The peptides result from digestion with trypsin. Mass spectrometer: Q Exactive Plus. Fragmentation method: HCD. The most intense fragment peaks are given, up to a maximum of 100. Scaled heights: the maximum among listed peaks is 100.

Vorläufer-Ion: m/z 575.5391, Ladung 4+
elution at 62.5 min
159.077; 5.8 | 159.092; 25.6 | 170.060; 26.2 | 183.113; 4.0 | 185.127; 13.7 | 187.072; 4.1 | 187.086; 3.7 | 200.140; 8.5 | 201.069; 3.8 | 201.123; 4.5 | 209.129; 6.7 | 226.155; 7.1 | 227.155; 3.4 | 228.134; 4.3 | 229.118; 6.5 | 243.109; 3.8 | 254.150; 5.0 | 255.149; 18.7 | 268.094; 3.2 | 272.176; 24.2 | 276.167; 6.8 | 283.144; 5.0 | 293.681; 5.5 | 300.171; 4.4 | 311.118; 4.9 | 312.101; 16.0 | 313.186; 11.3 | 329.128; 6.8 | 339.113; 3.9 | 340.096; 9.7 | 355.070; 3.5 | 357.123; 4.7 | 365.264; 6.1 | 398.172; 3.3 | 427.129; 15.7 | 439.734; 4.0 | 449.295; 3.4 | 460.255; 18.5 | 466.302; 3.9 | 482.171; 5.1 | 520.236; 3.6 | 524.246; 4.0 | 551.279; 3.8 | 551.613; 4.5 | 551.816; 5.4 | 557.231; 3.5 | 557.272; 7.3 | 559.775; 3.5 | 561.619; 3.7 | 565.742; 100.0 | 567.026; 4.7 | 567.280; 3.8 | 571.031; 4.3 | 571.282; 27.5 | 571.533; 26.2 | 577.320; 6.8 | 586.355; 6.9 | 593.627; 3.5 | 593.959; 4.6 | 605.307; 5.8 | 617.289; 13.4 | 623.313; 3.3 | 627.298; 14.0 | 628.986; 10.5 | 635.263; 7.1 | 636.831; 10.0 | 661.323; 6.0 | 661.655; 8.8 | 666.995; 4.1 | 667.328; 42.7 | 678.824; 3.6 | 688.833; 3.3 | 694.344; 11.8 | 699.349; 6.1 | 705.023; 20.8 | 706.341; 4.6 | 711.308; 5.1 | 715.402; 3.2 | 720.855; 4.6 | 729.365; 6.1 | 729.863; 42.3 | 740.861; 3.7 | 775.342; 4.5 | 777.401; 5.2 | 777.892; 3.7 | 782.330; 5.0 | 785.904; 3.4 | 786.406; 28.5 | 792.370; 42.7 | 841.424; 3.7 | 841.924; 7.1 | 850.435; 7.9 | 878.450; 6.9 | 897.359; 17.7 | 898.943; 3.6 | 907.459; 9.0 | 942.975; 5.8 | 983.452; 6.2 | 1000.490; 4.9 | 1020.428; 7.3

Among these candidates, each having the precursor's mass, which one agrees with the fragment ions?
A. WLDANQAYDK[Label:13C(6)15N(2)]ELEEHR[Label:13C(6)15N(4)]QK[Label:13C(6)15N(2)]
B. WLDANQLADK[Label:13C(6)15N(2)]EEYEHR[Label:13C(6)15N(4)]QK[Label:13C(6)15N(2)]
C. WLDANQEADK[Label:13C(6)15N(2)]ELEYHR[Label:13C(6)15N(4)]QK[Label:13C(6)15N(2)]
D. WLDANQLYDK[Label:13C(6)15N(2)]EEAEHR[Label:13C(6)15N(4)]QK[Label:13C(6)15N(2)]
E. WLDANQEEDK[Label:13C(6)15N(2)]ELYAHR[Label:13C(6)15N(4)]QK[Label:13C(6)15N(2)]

Candidate B: WLDANQLADK[Label:13C(6)15N(2)]EEYEHR[Label:13C(6)15N(4)]QK[Label:13C(6)15N(2)]. Matched b and y fragment ions: 14 for A, 19 for B, 15 for C, 16 for D and 13 for E.

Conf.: very strong, 99%
Peak annotations: [(159.092, "W immonium"), (272.176, "a2"), (293.681, "y4++"), (300.171, "b2"), (313.186, "int. QLA"), (439.734, "y6++"), (449.295, "y3"), (559.775, "y8-H2O++"), (571.031, "p-H2O++++"), (571.282, "p-NH3++++"), (571.533, "p-NH3++++ isotope"), (586.355, "y4"), (605.307, "y14+++"), (628.986, "y15+++"), (636.831, "y9++"), (667.328, "y16+++"), (694.344, "y10++"), (705.023, "y17+++"), (711.308, "b6-NH3"), (715.402, "y5"), (720.855, "y11-H2O++"), (729.863, "y11++"), (777.401, "y12-H2O++"), (777.892, "y12-NH3++"), (786.406, "y12++"), (841.424, "b7"), (841.924, "y13-NH3++"), (850.435, "y13++"), (898.943, "y14-NH3++"), (907.459, "y14++"), (942.975, "y15++"), (1000.490, "y16++")]